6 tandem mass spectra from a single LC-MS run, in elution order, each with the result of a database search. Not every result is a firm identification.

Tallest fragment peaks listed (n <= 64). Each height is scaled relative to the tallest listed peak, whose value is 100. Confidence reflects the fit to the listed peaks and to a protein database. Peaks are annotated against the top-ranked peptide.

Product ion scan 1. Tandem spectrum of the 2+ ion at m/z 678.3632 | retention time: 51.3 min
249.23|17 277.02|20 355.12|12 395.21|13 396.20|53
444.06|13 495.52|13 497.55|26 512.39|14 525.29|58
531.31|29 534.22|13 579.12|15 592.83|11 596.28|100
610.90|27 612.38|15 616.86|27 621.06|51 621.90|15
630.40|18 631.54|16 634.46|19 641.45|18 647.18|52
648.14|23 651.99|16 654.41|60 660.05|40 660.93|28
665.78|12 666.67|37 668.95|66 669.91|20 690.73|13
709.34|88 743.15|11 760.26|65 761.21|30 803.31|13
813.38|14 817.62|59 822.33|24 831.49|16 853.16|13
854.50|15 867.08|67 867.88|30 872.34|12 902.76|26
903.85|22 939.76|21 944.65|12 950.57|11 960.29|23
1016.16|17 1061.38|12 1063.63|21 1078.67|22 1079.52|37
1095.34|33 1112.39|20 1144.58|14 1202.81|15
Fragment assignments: 396.20 [y3 +NEK(+6.02)], 525.29 [y4 +E], 596.28 [y5 +A], 709.34 [y6 +L], 355.12 [y6 2+], 822.33 [y7 +I], 950.57 [y8 +Q], 1079.52 [y9 +E], 277.02 [b2 +LY], 534.22 [b4 +EQ], 647.18 [b5 +I], 760.26 [b6 +L], 831.49 [b7 +A], 960.29 [b8 +E], 813.38 [b7-H2O], 249.23 [a2], 668.95 [prec-H2O 2+], 648.14 [b5 13C], 761.21 [b6 13C]
Putative IDs:
#1 LYEQILAENEK(+6.02) - 99%
Modifications: a heavy SILAC label on K11
Chemical formula: C54[13C]6H96N14O21
Residues the ladder does not order: L1-Y2, N9-K11

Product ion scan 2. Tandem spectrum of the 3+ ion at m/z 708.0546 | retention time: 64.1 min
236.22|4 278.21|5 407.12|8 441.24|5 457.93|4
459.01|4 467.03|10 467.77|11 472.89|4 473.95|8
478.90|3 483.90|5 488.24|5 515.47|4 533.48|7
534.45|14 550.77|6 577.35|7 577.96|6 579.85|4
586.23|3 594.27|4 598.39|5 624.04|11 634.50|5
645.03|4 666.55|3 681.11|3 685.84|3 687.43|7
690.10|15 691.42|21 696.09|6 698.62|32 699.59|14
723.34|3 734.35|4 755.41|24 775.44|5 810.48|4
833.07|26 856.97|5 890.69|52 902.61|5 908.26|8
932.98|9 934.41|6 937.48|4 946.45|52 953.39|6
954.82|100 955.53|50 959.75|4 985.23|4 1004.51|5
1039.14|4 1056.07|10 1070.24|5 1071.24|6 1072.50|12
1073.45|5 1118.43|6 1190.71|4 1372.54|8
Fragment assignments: 278.21 [y2 +PR(+6.02)], 407.12 [y3 +E], 467.03 [y8 2+], 577.35 [y10 2+ +SK(+6.02)], 698.62 [y12 2+ +EL], 755.41 [y13 2+ +L], 833.07 [y15 2+ +GV], 954.82 [y17 2+ +EN], 1190.71 [b11], 441.24 [b4-NH3]
Putative IDs:
#1 TLENGVLELSK(+6.02)PLGEEEPR(+6.02) - 99%
Modifications: a heavy SILAC label on K11 and a heavy SILAC label on R19
Chemical formula: C79[13C]12H152N24O33
Residues the ladder does not order: T1-L2, E3-N4, G5-V6, E8-L9, S10-K11, P12-E16, P18-R19

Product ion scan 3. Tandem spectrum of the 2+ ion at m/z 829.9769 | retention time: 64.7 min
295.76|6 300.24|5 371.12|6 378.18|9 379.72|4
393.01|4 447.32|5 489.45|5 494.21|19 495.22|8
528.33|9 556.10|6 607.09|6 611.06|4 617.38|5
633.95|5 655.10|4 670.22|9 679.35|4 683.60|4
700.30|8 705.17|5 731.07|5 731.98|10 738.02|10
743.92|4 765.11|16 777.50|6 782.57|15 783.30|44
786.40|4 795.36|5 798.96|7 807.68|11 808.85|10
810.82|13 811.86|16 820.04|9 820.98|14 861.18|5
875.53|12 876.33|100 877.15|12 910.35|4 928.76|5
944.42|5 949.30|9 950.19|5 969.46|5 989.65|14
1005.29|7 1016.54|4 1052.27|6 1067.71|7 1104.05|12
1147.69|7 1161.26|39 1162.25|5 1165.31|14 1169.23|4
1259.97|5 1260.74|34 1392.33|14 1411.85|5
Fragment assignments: 494.21 [y4], 607.09 [y5 +L], 876.33 [y8 +PTA], 989.65 [y9 +I], 1161.26 [y11 +GD], 1260.74 [y12 +V], 731.07 [y14 2+ +AE], 670.22 [b7], 783.30 [b8 +I], 1052.27 [b11 +PTA], 1165.31 [b12 +L], 378.18 [y3-NH3], 765.11 [b8-H2O], 1147.69 [b12-H2O], 371.12 [a4], 820.98 [prec-H2O 2+], 495.22 [y4 13C], 877.15 [y8 13C], 1162.25 [y11 13C]
Putative IDs:
#1 VVAEVGDIPTALVQNK(+6.02) - 99%
Modifications: a heavy SILAC label on K16
Chemical formula: C67[13C]6H125N19O24
Residues the ladder does not order: A3-E4, G6-D7, P9-A11, V13-K16

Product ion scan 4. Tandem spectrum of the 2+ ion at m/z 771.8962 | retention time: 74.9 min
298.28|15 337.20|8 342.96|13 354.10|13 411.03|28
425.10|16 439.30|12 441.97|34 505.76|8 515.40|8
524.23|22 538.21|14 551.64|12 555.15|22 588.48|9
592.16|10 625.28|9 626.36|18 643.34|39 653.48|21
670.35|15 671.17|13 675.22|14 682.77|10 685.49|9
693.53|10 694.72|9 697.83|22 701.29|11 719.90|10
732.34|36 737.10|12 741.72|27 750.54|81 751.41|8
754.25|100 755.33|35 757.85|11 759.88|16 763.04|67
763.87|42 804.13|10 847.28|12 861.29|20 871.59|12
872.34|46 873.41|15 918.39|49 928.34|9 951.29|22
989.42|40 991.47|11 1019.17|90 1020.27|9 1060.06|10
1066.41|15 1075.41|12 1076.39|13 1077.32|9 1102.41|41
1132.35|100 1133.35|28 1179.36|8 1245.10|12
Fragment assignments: 670.35 [y5], 872.34 [y7 +SD], 1019.17 [y8 +F], 1132.35 [y9 +I], 411.03 [b4], 524.23 [b5 +I], 763.04 [prec-H2O 2+], 1020.27 [y8 13C], 1133.35 [y9 13C]
Putative IDs:
#1 SPLIIFSDC(+57.02)DLEK(+6.02) - 70%

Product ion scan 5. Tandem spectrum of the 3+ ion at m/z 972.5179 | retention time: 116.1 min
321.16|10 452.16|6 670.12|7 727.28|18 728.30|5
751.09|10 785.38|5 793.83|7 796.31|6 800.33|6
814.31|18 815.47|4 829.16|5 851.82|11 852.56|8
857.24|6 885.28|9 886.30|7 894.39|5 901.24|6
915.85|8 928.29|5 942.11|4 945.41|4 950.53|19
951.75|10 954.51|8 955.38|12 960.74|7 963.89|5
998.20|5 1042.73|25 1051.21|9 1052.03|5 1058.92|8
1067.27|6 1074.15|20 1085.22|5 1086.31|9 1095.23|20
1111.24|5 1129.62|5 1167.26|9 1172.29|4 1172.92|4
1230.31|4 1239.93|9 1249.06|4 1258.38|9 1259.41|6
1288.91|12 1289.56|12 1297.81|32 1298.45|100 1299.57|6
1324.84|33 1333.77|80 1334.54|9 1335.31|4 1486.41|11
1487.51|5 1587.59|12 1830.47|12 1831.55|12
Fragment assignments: 321.16 [y3 +APK(+6.02)], 670.12 [y6 +SYV], 727.28 [y7 +G], 814.31 [y8 +S], 452.16 [b5], 998.20 [b11], 1258.38 [b13 +LF], 1486.41 [b15 +DL], 1587.59 [b16 +T], 915.85 [b19 2+ +SGV], 1095.23 [b23 2+], 1167.26 [b25 2+ +GS], 1298.45 [b27 2+ +YV], 1333.77 [b28 2+ +A], 950.53 [y19-H2O 2+], 785.38 [b16-H2O 2+], 857.24 [b18-H2O 2+], 1042.73 [b22-H2O 2+], 1324.84 [b28-H2O 2+], 1051.21 [b22 2+ or y21-H2O 2+], 1086.31 [b23-H2O 2+ or b23-NH3 2+], 1239.93 [b26-H2O 2+ or b26-NH3 2+], 1288.91 [y26 2+ or b27-H2O 2+], 728.30 [y7 13C], 815.47 [y8 13C], 1259.41 [b13 13C], 1487.51 [b15 13C]
Putative IDs:
#1 LGAPISSGLSDLFDLTSGVGTLSGSYVAPK(+6.02) - 90%
Modifications: a heavy SILAC label on K30
Chemical formula: C124[13C]6H209N31O44
Residues the ladder does not order: L1-I5, S6-D11, L12-F13, D14-L15, S17-V19, G20-L22, Y26-V27, P29-K30

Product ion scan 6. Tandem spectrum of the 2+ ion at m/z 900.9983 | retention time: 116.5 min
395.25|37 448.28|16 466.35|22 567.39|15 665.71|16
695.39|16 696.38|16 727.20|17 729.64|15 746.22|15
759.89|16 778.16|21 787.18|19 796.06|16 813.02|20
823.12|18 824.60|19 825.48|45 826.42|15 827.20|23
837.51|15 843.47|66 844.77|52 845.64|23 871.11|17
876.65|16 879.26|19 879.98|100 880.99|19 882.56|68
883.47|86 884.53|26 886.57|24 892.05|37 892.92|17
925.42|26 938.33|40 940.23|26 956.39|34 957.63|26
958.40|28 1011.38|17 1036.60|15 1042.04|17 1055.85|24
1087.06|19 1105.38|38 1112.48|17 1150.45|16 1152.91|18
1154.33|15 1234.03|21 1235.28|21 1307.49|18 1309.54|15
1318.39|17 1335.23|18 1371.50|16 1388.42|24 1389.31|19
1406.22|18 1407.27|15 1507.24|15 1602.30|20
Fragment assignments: 395.25 [y3 +TLR(+6.02)], 466.35 [y4 +A], 567.39 [y5 +T], 696.38 [y6 +E], 843.47 [y7 +F], 956.39 [y8 +L], 1055.85 [y9 +V], 746.22 [b7], 958.40 [b9 +VL], 1105.38 [b10 +F], 448.28 [y4-H2O], 825.48 [y7-H2O], 892.05 [prec-H2O 2+], 826.42 [y7-H2O 13C]
Putative IDs:
#1 TVM(+15.99)DLAVVLFETATLR(+6.02) - 99%
Modifications: oxidation on M3 and a heavy SILAC label on R16
Chemical formula: C74[13C]6H135N19O25S
Residues the ladder does not order: T1-V7, T14-R16

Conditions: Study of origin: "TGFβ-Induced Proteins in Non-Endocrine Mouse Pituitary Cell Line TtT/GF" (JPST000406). The sample under study is from Mus musculus. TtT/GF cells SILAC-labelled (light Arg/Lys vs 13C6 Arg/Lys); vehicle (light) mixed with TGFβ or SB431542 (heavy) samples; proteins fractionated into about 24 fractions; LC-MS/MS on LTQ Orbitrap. The sample: strain: TtT/GF; material: cultured cells; silac mix: vehicle (light) and TGFβ (heavy); fraction: fraction 3. The protein sample was treated with trypsin for digestion. The mass spectrometer used for acquisition was LTQ Orbitrap. Low-resolution MS/MS; allow 0.5 m/z on fragment masses.